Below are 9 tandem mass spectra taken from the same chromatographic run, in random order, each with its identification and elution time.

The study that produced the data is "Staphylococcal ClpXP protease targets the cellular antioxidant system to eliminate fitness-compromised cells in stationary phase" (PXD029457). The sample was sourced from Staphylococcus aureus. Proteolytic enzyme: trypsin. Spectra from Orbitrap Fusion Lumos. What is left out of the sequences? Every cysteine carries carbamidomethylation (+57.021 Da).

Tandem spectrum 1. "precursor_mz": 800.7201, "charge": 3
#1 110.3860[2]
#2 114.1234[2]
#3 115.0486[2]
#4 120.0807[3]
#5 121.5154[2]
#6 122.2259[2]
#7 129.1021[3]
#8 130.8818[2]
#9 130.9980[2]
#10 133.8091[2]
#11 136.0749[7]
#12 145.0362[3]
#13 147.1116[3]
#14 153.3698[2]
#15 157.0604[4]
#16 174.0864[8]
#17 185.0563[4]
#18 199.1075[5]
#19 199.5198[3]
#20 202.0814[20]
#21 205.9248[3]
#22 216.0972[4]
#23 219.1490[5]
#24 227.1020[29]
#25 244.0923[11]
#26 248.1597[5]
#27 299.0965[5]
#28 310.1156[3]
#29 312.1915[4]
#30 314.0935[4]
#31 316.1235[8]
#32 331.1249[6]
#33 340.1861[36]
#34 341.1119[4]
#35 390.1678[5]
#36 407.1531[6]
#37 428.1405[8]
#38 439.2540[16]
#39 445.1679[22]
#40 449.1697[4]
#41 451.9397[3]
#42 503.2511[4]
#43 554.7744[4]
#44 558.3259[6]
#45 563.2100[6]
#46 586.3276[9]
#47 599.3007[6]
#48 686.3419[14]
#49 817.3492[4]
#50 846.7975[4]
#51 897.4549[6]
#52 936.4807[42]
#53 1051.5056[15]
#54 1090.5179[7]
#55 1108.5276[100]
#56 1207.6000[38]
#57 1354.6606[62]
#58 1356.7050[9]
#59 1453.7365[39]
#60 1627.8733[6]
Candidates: {"NSNEYPEIVFVGN[Deamidated]HLSSTYTK": "high"}
Assigned peaks:
120.0807: imm F
129.1021: y1-H2O
136.0749: imm Y
147.1116: y1
174.0864: a2
185.0563: b2-NH3
199.1075: internal PE-CO
202.0814: b2
216.0972: internal NE-CO
227.1020: internal PE
244.0923: internal NE
248.1597: y2
299.0965: b3-NH3
310.1156: internal GN[Deamidated]H
316.1235: b3
331.1249: internal SNE
340.1861: internal PEI
390.1678: internal EYP
407.1531: internal NEY
428.1405: b4-NH3
439.2540: internal PEIV
445.1679: b4
503.2511: internal YPEI
554.7744: y10(2+)
586.3276: internal PEIVF
599.3007: y5
686.3419: y6
936.4807: y8
1051.5056: y9
1090.5179: y10-H2O
1108.5276: y10
1207.6000: y11
1354.6606: y12
1453.7365: y13
tR = 77.3 min

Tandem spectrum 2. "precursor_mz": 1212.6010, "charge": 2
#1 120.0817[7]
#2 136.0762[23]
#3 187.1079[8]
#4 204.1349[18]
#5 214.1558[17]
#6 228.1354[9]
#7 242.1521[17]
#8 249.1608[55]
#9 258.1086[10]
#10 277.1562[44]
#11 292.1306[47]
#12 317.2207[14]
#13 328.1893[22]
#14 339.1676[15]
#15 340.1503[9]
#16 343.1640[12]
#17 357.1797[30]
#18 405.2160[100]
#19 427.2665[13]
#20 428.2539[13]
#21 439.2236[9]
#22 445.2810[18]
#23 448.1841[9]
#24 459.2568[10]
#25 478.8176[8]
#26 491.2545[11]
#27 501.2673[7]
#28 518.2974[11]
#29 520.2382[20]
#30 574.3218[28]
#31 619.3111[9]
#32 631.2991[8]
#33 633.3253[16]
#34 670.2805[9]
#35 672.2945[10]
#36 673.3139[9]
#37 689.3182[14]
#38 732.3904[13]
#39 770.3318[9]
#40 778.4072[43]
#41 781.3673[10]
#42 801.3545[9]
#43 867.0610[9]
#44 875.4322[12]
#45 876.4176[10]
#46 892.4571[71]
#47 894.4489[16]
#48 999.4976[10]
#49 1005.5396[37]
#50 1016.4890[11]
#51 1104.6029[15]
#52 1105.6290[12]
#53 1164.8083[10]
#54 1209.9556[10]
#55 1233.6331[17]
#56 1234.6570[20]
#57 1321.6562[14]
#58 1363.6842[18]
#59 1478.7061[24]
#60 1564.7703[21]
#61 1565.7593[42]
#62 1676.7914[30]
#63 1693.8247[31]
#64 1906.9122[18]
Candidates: {"LYQIDVQSDEEVINGFEQIGK": "high"}
Assigned peaks:
120.0817: imm F
136.0762: imm Y
187.1079: y2-NH3
204.1349: y2
214.1558: internal QI-CO
228.1354: internal VQ
242.1521: internal QI
249.1608: a2
258.1086: internal EQ
277.1562: b2
292.1306: internal YQ
317.2207: y3
328.1893: internal IDV
343.1640: internal DVQ
357.1797: internal QID
405.2160: b3
427.2665: y4-H2O
428.2539: y4-NH3
445.2810: y4
448.1841: internal NGFE
501.2673: b4-NH3
518.2974: b4
520.2382: internal YQID
574.3218: y5
633.3253: b5
732.3904: b6
778.4072: y7
875.4322: y8-NH3
892.4571: y8
1005.5396: y9
1104.6029: y10
1233.6331: y11
1564.7703: y14
1906.9122: y17
tR = 118.4 min

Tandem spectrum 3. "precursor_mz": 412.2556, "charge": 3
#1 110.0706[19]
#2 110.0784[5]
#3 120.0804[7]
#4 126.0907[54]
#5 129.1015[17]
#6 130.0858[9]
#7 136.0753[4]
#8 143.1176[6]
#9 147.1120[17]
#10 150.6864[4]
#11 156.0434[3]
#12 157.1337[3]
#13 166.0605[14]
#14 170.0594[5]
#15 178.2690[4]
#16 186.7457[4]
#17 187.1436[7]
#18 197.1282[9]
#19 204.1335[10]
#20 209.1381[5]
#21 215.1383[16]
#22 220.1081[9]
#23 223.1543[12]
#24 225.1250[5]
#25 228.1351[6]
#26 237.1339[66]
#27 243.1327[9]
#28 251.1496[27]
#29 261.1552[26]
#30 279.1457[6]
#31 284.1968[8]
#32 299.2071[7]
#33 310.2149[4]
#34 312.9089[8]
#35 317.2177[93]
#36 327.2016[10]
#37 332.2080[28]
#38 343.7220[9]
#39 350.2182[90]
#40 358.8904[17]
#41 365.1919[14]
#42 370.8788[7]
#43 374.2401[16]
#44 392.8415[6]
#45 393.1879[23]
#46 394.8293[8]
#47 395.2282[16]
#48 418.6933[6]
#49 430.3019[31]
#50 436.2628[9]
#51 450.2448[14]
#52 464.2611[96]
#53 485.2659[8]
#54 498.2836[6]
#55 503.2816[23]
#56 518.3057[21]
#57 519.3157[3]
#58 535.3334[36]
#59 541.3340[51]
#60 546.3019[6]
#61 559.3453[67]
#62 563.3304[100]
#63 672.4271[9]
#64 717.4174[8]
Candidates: {"VHINVIEIK[Acetyl]K": "fairly high"}
Assigned peaks:
110.0706: imm H
126.0907: imm K(ac)-NH3
129.1015: y1-H2O
130.0858: y1-NH3
143.1176: imm K(ac)
147.1120: y1
209.1381: a2
215.1383: internal IE-CO
223.1543: internal HI-CO
225.1250: internal IE-H2O
228.1351: internal IN
237.1339: b2
243.1327: internal IE
251.1496: internal HI
284.1968: internal IK[Acetyl]
299.2071: y2-H2O
317.2177: y2
327.2016: internal INV
332.2080: b3-H2O
350.2182: b3
365.1919: internal HIN
430.3019: y3
436.2628: a4
464.2611: b4
535.3334: a5
541.3340: y4-H2O
546.3019: b5-NH3
559.3453: y4
563.3304: b5
672.4271: y5
tR = 35.6 min

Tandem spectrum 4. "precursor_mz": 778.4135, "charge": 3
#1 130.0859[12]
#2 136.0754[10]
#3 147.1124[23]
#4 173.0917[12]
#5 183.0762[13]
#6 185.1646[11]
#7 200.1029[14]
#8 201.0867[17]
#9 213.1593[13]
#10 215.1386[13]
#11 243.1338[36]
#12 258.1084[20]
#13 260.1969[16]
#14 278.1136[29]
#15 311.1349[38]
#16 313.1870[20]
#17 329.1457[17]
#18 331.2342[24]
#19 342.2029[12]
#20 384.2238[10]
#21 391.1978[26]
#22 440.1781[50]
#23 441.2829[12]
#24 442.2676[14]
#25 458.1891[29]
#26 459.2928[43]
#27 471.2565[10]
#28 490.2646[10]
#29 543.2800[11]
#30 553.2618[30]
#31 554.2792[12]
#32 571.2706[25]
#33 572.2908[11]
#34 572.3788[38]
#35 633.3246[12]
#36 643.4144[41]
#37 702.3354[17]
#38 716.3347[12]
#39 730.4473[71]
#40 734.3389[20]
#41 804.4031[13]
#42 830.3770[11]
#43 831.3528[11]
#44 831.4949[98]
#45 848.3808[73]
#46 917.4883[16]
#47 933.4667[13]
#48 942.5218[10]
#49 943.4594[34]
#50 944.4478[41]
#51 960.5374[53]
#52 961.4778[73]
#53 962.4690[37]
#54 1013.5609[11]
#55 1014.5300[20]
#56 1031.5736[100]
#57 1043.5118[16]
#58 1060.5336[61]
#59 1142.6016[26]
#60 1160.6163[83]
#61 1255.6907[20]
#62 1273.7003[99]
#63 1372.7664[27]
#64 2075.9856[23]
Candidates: {"EAQEIYNIVLEAETSAIQAIK": "high"}
Assigned peaks:
130.0859: y1-NH3
136.0754: imm Y
147.1124: y1
173.0917: a2
183.0762: b2-H2O
185.1646: internal IV-CO
200.1029: internal AQ
201.0867: b2
213.1593: internal IV
215.1386: internal EI-CO
243.1338: internal EI
258.1084: internal QE
260.1969: y2
278.1136: internal YN
311.1349: b3-H2O
313.1870: internal AIQ
329.1457: b3
331.2342: y3
342.2029: internal VLE
384.2238: internal AIQA
391.1978: internal IYN
440.1781: b4-H2O
441.2829: y4-H2O
442.2676: y4-NH3
458.1891: b4
459.2928: y4
490.2646: internal YNIV
543.2800: a5
553.2618: b5-H2O
571.2706: b5
572.3788: y5
643.4144: y6
730.4473: y7
734.3389: b6
831.3528: b7-NH3
831.4949: y8
848.3808: b7
942.5218: y9-H2O
943.4594: b8-H2O
960.5374: y9
1013.5609: y10-H2O
1031.5736: y10
1043.5118: b9-NH3
1060.5336: b9
1142.6016: y11-H2O
1160.6163: y11
1255.6907: y12-H2O
1273.7003: y12
1372.7664: y13
tR = 132.6 min

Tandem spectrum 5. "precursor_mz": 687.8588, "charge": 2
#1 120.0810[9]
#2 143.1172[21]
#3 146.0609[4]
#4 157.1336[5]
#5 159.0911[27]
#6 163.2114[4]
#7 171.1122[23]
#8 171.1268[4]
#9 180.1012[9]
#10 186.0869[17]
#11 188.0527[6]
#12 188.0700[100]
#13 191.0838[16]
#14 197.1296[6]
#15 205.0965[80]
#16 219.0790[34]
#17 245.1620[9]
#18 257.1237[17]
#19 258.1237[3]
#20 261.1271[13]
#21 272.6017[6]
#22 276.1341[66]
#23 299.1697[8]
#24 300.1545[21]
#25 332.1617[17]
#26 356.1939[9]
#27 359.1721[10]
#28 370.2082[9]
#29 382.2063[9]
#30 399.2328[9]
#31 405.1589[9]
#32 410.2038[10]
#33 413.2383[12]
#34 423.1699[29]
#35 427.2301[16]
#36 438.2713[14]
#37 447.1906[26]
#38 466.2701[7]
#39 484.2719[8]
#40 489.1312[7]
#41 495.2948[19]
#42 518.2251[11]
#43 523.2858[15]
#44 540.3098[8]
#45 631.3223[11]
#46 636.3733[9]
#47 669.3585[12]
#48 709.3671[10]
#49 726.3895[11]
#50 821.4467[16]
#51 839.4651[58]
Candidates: {"GIGQALLDAIM[Oxidation]AW": "high"}
Assigned peaks:
143.1172: a2
159.0911: imm W
171.1122: b2
186.0869: internal GQ
191.0838: internal M[Oxidation]A-CO
205.0965: y1
219.0790: internal M[Oxidation]A
257.1237: internal GQA
258.1237: y2-H2O
261.1271: internal IM[Oxidation]
276.1341: y2
299.1697: internal IGQ
300.1545: internal LDA
332.1617: internal AIM[Oxidation]
356.1939: b4
359.1721: y3-CH4SO
370.2082: internal IGQA
399.2328: a5
405.1589: y3-H2O
410.2038: b5-NH3
413.2383: internal ALLD
423.1699: y3
427.2301: b5
447.1906: internal DAIM[Oxidation]
523.2858: b6-NH3
540.3098: b6
636.3733: b7-NH3
821.4467: b9-H2O
839.4651: b9
tR = 140.1 min

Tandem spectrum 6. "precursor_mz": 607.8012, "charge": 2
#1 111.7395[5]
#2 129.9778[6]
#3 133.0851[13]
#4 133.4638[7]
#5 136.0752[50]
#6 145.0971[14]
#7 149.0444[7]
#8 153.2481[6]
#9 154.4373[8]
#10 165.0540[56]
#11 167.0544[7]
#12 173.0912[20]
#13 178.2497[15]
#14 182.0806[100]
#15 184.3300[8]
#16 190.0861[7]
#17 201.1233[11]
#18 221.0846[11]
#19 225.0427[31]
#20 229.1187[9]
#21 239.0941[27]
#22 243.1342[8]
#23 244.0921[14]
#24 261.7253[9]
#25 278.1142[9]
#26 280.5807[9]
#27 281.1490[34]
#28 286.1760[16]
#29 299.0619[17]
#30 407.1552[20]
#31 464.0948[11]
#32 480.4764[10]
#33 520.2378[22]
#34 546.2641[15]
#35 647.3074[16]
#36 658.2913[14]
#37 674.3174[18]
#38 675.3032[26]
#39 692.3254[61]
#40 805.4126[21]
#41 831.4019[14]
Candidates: {"TAIYNEIEVY": "high"}
Assigned peaks:
136.0752: imm Y
145.0971: a2
173.0912: b2
182.0806: y1
201.1233: internal EV-CO
229.1187: internal EV
243.1342: internal EI
244.0921: internal NE
278.1142: internal YN
281.1490: y2
286.1760: b3
407.1552: internal YNE
520.2378: internal IYNE
674.3174: b6-H2O
675.3032: b6-NH3
692.3254: b6
805.4126: b7
tR = 93.2 min

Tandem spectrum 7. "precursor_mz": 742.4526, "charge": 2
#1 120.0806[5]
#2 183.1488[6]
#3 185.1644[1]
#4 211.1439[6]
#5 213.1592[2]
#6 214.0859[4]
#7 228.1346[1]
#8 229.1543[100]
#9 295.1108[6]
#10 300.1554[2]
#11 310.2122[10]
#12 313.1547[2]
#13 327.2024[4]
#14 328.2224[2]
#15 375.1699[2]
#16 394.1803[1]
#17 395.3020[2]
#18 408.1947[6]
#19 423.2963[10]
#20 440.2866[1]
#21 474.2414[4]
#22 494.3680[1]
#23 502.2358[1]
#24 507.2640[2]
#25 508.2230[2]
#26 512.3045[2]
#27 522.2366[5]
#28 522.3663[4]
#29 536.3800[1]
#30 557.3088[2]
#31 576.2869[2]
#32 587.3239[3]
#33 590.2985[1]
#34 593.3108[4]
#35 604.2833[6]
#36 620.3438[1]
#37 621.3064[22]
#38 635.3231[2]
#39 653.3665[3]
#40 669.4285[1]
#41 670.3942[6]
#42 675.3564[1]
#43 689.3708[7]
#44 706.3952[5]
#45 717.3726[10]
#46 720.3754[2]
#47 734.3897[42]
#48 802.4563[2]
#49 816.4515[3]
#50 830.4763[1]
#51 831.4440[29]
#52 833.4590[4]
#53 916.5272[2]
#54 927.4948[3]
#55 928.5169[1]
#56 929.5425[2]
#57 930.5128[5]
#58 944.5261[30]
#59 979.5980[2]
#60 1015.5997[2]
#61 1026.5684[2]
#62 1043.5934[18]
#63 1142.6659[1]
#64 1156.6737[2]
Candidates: {"FM[Oxidation]INVLPIVLVPL": "high"}
Assigned peaks:
120.0806: imm F
185.1644: internal VL-CO
211.1439: y2-H2O
213.1592: internal VL
228.1346: internal IN
229.1543: y2
295.1108: b2
310.2122: y3-H2O
327.2024: internal INV
328.2224: y3
375.1699: internal M[Oxidation]IN
408.1947: b3
423.2963: y4-H2O
440.2866: internal INVL
522.2366: b4
522.3663: internal PIVLV
557.3088: b5-CH4SO
593.3108: a5
604.2833: b5-NH3
621.3064: b5
670.3942: b6-CH4SO
706.3952: a6
734.3897: b6
831.4440: b7
916.5272: a8
927.4948: b8-NH3
944.5261: b8
979.5980: b9-CH4SO
1015.5997: a9
1026.5684: b9-NH3
1043.5934: b9
1156.6737: b10
tR = 141.6 min

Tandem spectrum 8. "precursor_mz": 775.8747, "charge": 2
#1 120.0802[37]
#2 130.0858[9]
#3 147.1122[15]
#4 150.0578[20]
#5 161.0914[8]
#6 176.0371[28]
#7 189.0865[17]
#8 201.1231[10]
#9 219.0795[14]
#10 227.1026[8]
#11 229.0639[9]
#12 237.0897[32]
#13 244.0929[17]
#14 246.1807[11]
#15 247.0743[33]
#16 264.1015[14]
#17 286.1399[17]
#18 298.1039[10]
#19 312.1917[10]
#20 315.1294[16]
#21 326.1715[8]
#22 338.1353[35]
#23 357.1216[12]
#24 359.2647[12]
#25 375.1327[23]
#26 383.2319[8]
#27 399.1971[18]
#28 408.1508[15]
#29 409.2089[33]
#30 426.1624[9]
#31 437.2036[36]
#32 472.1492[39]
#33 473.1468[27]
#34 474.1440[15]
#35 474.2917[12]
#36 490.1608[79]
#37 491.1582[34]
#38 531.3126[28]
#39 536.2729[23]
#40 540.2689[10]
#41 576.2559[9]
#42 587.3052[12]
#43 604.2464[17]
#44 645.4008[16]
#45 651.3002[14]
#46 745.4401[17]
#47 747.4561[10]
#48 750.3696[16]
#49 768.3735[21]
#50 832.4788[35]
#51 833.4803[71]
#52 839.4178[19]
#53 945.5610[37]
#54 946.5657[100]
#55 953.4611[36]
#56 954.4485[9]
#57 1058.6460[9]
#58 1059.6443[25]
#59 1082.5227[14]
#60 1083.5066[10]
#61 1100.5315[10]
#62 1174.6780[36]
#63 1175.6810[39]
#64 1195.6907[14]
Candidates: {"EPEVVDVANFLTSM": "high"}
Assigned peaks:
120.0802: imm F
150.0578: y1
219.0795: y2-H2O
227.1026: b2
237.0897: y2
286.1399: internal DVA
326.1715: internal PEV
338.1353: y3
437.2036: b4-H2O
536.2729: b5-H2O
540.2689: internal PEVVD
651.3002: b6-H2O
750.3696: b7-H2O
768.3735: b7
839.4178: b8
953.4611: b9
1082.5227: b10-H2O
1083.5066: b10-NH3
1100.5315: b10
tR = 136.5 min

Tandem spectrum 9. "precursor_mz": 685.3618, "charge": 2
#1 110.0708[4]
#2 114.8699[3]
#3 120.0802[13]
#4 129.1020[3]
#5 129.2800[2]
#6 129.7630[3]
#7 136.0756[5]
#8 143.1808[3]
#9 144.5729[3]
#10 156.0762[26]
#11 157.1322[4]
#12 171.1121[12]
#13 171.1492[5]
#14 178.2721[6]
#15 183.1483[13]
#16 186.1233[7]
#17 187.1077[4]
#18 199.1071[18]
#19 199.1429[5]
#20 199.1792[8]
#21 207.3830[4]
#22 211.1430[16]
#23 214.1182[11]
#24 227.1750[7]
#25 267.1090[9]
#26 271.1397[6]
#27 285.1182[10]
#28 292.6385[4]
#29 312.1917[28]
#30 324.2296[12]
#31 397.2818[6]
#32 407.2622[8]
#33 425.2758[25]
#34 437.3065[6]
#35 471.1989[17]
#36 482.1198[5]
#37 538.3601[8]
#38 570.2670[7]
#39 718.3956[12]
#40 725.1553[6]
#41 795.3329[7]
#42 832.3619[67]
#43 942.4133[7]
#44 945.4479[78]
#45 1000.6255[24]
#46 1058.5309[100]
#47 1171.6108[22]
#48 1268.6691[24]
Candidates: {"TPILLFDVWEH": "high"}
Assigned peaks:
110.0708: imm H
120.0802: imm F
156.0762: y1
171.1121: a2
183.1483: internal PI-CO
199.1071: b2
199.1792: internal IL-CO
211.1430: internal PI
227.1750: internal IL
267.1090: y2-H2O
285.1182: y2
312.1917: b3
324.2296: internal PIL
397.2818: a4
407.2622: b4-H2O
425.2758: b4
471.1989: y3
538.3601: b5
570.2670: y4
832.3619: y6
945.4479: y7
1058.5309: y8
1171.6108: y9
1268.6691: y10
tR = 125.3 min